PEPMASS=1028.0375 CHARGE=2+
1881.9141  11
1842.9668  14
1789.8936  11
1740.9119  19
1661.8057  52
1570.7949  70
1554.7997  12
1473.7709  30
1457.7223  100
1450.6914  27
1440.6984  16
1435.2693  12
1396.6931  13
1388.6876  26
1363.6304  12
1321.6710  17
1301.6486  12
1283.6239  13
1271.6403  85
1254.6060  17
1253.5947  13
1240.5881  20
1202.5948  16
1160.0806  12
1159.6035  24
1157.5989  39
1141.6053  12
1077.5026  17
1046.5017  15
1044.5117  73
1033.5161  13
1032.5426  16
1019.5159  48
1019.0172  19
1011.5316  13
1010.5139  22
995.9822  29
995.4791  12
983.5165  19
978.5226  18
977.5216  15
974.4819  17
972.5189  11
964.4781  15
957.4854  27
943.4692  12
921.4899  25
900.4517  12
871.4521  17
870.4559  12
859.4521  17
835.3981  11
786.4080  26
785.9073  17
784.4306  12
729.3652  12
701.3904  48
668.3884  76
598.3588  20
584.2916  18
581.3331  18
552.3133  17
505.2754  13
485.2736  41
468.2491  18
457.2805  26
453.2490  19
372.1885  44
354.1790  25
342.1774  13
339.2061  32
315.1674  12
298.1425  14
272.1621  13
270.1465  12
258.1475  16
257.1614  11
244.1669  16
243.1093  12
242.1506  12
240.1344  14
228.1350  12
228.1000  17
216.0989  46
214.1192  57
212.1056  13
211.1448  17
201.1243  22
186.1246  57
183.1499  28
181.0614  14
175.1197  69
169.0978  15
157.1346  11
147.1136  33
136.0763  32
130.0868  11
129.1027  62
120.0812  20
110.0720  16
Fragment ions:
m/z 175.1197: y1 +R
m/z 668.3884: y5
m/z 870.4559: y7 +SD
m/z 957.4854: y8 +S
m/z 1044.5117: y9 +S
m/z 1157.5989: y10 +L
m/z 1271.6403: y11 +N
m/z 1457.7223: y12 +W
m/z 729.3652: y12^2
m/z 1570.7949: y13 +L
m/z 785.9073: y13^2
m/z 1740.9119: y15 +GI
m/z 921.4899: y16^2 +T
m/z 214.1192: b2 +NV
m/z 315.1674: b3 +T
m/z 372.1885: b4 +G
m/z 485.2736: b5 +I
m/z 598.3588: b6 +L
m/z 784.4306: b7 +W
m/z 1254.6060: y11-NH3
m/z 1440.6984: y12-NH3
m/z 298.1425: b3-NH3
m/z 354.1790: b4-H2O
m/z 468.2491: b5-NH3
m/z 581.3331: b6-NH3
m/z 186.1246: a2
m/z 457.2805: a5
m/z 1019.5159: precursor-NH3^2
m/z 201.1243: VT internal
m/z 228.1350: NL internal
m/z 240.1344: VTG-H2O internal
m/z 258.1475: VTG internal
m/z 272.1621: TGI internal
m/z 110.0720: immonium H
m/z 786.4080: y13^2 13C
Top candidate: NVTGILWNLSSSDHLKDR
P(correct): 99%
Elemental formula: C89H143N27O29 | Error: +2.9 ppm | Bond coverage: 12 of 17 | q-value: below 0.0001 | Protein: Plakophilin-3 (PKP3, Q9Y446) | Position in protein: 422-439 | Taxon: Homo sapiens | Precursor neutral mass: 2054.060 Da

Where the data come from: Material from Homo sapiens was analysed. The sample: material: integrin adhesion complexes from keratinocytes; time: 72 h culture; extract: DTBP-crosslinked integrin adhesion complex isolation, in-gel trypsin digestion. Proteins were subjected to digestion with trypsin. Data were collected on Q Exactive HF.